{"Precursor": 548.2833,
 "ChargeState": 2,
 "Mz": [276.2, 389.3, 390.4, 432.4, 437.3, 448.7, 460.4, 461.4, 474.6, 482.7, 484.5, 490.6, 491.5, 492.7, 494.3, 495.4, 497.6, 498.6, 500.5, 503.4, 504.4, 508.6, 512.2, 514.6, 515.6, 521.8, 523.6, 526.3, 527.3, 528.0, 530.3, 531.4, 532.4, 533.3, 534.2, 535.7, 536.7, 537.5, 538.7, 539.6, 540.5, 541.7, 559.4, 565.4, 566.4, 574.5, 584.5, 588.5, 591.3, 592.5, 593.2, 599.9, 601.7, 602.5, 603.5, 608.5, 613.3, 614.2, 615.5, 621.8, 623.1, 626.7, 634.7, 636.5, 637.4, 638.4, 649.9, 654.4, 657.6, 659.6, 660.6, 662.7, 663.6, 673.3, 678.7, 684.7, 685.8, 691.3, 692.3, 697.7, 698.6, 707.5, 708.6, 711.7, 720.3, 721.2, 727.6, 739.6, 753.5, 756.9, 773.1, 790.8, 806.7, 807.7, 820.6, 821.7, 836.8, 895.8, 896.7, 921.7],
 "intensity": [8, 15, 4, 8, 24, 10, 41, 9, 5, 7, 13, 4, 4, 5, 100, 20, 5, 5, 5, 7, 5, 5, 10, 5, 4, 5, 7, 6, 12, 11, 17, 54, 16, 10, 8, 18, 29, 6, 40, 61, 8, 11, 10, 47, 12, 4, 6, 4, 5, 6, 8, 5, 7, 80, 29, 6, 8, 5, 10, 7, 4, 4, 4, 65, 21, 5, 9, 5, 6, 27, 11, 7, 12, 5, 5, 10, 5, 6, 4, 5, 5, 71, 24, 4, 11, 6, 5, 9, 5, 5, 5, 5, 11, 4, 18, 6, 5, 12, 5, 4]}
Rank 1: GAFLAAAGFDR (very high)
Modified residues: none | Formula: C50H74N14O14 | Error: +1.1 ppm | Intensity explained: 59% | Stretches of unproven order: G1-A2, D10-R11
Marked peaks:
- 437.3: y3
- 494.3: y4
- 565.4: y5
- 636.5: y6
- 707.5: y7
- 820.6: y8
- 484.5: y9²⁺
- 389.3: b4
- 460.4: b5
- 531.4: b6
- 602.5: b7
- 659.6: b8
- 806.7: b9
- 584.5: b7-H2O
- 432.4: a5
- 539.6: parent-H2O²⁺
- 390.4: b4 isotope
- 461.4: b5 isotope
- 495.4: y4 isotope
- 532.4: b6 isotope
- 566.4: y5 isotope
- 603.5: b7 isotope
- 637.4: y6 isotope
- 660.6: b8 isotope
- 708.6: y7 isotope
- 807.7: b9 isotope
- 821.7: y8 isotope

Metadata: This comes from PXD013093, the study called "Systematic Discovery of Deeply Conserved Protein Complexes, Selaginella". The sample is from Selaginella moellendorffii. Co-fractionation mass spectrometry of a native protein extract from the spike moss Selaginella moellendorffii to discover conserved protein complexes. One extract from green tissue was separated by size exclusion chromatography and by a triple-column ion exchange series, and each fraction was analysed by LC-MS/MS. Conditions of this sample: run type: fraction series; material: green tissue; extract: native protein extract, size exclusion chromatography; fraction: SEC fraction 26. The protein sample was treated with trypsin for digestion. Run on Orbitrap Fusion Lumos. Low-resolution MS/MS; allow 0.5 m/z on fragment masses.